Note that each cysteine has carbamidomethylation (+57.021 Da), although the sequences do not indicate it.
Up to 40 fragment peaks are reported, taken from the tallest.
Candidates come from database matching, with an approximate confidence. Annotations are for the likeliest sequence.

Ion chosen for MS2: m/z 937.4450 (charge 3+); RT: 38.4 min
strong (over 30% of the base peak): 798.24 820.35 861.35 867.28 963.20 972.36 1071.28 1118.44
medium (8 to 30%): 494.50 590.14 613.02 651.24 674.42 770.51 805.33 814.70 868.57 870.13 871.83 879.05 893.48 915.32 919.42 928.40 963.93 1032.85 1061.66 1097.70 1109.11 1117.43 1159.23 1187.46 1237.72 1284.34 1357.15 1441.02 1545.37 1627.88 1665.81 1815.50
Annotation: 770.51 is b15(2+); 798.24 is b8; 820.35 is b16(2+); 861.35 is b17-H2O(2+); 867.28 is y7; 870.13 is b17(2+); 963.93 is b19-NH3(2+) or b19-H2O(2+); 972.36 is b19(2+); 1071.28 is y9; 1159.23 is b22(2+)
Candidate: KALEEAGVPTISVEDVTGFPEM[Oxidation]M[Oxidation]DGR (prob. 60%); alternatively other (prob. 40%)

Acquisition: The sample analysed here came from Trichococcus patagoniensis. Conditions of this sample: strain: DSM 18806T; material: cells; treatment: growth at 30 °C; extract: French press lysate, in-gel tryptic digest; fraction: gel slice b. Protein digestion was performed with trypsin. Spectra were acquired by CID fragmentation; the instrument was LTQ Orbitrap. Low-resolution MS/MS; allow 0.5 m/z on fragment masses.